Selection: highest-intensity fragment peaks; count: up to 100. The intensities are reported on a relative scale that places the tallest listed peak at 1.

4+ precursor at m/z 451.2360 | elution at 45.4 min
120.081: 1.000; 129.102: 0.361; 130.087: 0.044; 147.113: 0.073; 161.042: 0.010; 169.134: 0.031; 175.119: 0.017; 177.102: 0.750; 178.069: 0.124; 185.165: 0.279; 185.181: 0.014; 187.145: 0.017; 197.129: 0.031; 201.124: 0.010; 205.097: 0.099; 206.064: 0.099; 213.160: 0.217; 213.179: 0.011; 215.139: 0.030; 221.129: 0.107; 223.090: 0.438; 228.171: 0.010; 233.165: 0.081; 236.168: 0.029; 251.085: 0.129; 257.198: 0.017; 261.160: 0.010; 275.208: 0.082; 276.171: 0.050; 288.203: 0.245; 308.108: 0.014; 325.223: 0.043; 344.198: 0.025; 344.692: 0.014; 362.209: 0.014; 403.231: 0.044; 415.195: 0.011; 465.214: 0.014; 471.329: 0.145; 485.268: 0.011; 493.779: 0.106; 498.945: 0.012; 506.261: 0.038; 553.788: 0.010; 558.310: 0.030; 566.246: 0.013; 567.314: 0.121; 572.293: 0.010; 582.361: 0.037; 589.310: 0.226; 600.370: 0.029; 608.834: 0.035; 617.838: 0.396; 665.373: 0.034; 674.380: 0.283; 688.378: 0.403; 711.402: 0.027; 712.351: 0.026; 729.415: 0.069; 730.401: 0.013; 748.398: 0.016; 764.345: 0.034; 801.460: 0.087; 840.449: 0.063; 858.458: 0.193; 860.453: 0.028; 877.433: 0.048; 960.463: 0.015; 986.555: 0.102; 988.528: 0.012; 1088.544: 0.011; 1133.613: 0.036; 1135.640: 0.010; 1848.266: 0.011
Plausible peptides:
* FC[Carbamidomethyl]FITFKEEEPVKK [99%]
Modified residues: carbamidomethylation on C2 | Elemental formula: C85H128N18O23S | Mass error: +1.6 ppm | Backbone bonds with an ion: 11 of 13 | Protein: Heterogeneous nuclear ribonucleoprotein D0 (HNRNPD, Q14103)
Fragment annotation: {"imm. F": 120.081, "y1-H2O": 129.102, "y1-NH3": 130.087, "y1": 147.113, "int PV-CO": 169.134, "int IT-CO": 187.145, "int PV": 197.129, "int IT": 215.139, "int VK": 228.171, "int FI-CO": 233.165, "y4^2": 236.168, "y2-H2O": 257.198, "int FI": 261.160, "y2": 275.208, "int FK": 276.171, "b2": 308.108, "int PVK": 325.223, "int FIT-H2O": 344.198, "int FIT": 362.209, "y4": 471.329, "y8-NH3^2": 485.268, "y8^2": 493.779, "y12^3": 498.945, "int TFKE": 506.261, "y9-H2O^2": 558.310, "y9^2": 567.314, "y5-H2O": 582.361, "y5": 600.370, "y10-H2O^2": 608.834, "y10^2": 617.838, "y11-H2O^2": 665.373, "y11^2": 674.380, "y6-H2O": 711.402, "y6": 729.415, "y7-H2O": 840.449, "y7": 858.458, "y8": 986.555, "y9": 1133.613}

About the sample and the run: Taxonomy: Homo sapiens. Which fragmentation method? HCD.